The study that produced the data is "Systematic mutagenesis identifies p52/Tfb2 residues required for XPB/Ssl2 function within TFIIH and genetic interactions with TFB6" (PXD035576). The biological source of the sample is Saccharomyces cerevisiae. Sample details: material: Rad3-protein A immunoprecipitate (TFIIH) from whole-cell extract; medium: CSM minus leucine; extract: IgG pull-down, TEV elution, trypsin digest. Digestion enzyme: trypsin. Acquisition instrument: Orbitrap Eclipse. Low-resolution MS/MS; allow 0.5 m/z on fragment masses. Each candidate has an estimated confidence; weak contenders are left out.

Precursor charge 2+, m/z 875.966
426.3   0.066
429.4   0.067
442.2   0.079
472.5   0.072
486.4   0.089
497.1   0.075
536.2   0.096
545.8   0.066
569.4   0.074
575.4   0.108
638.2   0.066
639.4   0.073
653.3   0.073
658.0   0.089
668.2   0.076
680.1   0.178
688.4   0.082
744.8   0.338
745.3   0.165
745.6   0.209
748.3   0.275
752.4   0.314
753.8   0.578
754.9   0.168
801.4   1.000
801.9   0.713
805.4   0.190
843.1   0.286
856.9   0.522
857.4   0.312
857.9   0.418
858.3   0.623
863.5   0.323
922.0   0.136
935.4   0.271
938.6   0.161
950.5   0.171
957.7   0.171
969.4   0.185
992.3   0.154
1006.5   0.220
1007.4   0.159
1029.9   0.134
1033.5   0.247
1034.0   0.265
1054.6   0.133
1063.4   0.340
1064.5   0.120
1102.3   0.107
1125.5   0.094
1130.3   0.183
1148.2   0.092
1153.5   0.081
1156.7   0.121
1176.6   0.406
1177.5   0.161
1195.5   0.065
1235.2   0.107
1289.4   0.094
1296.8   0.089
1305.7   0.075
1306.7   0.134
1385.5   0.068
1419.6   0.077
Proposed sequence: IPAFTYEIGAIENSLL
Confidence: 75%
Not ruled out: none of these (confidence 25%)
Measured neutral mass: 1749.917 Da
Fragment ions: 575.4 -> y5, 688.4 -> y6, 935.4 -> b8, 992.3 -> b9, 1063.4 -> b10, 1064.5 -> b10 M+1, 1176.6 -> b11, 1177.5 -> b11 M+1, 1419.6 -> b13